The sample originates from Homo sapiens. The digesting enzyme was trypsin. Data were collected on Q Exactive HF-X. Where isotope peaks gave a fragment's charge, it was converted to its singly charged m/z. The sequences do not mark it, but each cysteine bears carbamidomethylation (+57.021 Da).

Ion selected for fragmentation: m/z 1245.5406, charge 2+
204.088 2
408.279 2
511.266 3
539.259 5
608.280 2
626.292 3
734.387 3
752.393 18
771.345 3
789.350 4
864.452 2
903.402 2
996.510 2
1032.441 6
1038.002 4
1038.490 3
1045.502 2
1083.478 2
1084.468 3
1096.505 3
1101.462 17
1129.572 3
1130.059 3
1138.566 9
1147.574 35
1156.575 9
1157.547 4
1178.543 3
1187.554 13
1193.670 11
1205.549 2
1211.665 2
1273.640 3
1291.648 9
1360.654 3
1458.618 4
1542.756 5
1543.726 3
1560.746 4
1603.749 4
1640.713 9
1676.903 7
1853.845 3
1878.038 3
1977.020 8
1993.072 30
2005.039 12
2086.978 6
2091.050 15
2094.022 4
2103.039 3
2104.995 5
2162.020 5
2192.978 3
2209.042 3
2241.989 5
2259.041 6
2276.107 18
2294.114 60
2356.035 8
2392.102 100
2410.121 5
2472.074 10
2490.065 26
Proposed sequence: LSGGSHSYGGES(+79.97)PR(+6.02)LS(+79.97)PCSSIGK(+4.03)
Certainty: 0.95
Calculated monoisotopic mass: 2489.0693 Da; Mass error: -1.0 ppm; Explained intensity: 21%; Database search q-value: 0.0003; Neutral mass: 2489.067 Da; Residues whose order the peaks leave open: L1-H6, P13-R14, L15-S16, P17-S19, S20-K23
Peaks accounted for:
204.088 2 unknown
408.279 2 y4
511.266 3 a6
539.259 5 b6
608.280 2 b7-H2O
626.292 3 b7
734.387 3 y7-H2O
752.393 18 y7
771.345 3 b8-H2O
789.350 4 b8
864.452 2 unknown
903.402 2 b10
996.510 2 unknown
1032.441 6 b11
1038.002 4 unknown
1038.490 3 unknown
1045.502 2 unknown
1083.478 2 unknown
1084.468 3 unknown
1096.505 3 y21-H3PO4²⁺
1101.462 17 b12-H3PO4
1129.572 3 unknown
1130.059 3 unknown
1138.566 9 unknown
1147.574 35 unknown
1156.575 9 unknown
1157.547 4 unknown
1178.543 3 unknown
1187.554 13 unknown
1193.670 11 y11-H3PO4
1205.549 2 unknown
1211.665 2 unknown
1273.640 3 y11-H2O
1291.648 9 y11
1360.654 3 unknown
1458.618 4 b14
1542.756 5 unknown
1543.726 3 unknown
1560.746 4 unknown
1603.749 4 y15-H3PO4
1640.713 9 b16-H3PO4
1676.903 7 unknown
1853.845 3 y17-H3PO4
1878.038 3 unknown
1977.020 8 unknown
1993.072 30 unknown
2005.039 12 unknown
2086.978 6 unknown
2091.050 15 unknown
2094.022 4 unknown
2103.039 3 unknown
2104.995 5 unknown
2162.020 5 unknown
2192.978 3 unknown
2209.042 3 unknown
2241.989 5 b22-H3PO4
2259.041 6 unknown
2276.107 18 unknown
2294.114 60 unknown
2356.035 8 unknown
2392.102 100 unknown
2410.121 5 unknown
2472.074 10 unknown
2490.065 26 unknown